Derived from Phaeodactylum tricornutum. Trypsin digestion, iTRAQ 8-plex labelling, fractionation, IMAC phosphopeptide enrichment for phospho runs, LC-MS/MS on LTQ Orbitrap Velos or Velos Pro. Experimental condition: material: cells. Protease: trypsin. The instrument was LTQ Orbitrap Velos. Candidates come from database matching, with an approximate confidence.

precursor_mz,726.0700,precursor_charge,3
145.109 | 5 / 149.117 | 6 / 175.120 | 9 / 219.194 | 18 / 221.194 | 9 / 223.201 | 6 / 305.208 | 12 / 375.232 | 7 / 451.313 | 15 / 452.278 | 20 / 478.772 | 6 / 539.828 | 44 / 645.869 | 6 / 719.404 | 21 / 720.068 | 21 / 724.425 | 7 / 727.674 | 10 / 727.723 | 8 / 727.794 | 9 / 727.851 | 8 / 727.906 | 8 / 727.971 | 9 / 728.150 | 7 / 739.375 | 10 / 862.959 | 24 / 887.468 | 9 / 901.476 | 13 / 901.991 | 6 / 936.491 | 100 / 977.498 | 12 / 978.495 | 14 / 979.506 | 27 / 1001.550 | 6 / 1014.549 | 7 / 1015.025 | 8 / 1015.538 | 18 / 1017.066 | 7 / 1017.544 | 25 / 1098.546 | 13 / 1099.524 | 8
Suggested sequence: (+304.21)-FSAEFPDK(+304.21)AAEISR (prob. 90%)
Calculated mass: 2175.1785 Da; Mass error: +4.4 ppm; Backbone bonds with an ion: 6 of 13; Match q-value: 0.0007; Protein: transketolase (PHATRDRAFT_29260, B7G5R3); Location: 318-331; Neutral mass: 2175.188 Da
Labelled peaks: 175.120 = y1, 375.232 = y3, 539.828 = y7 2+, 645.869 = y9 2+, 719.404 = y10 2+, 862.959 = y13 2+, 452.278 = b1, 1098.546 = b7, 901.476 = b11 2+, 1001.550 = b13 2+, 720.068 = parent-H2O 3+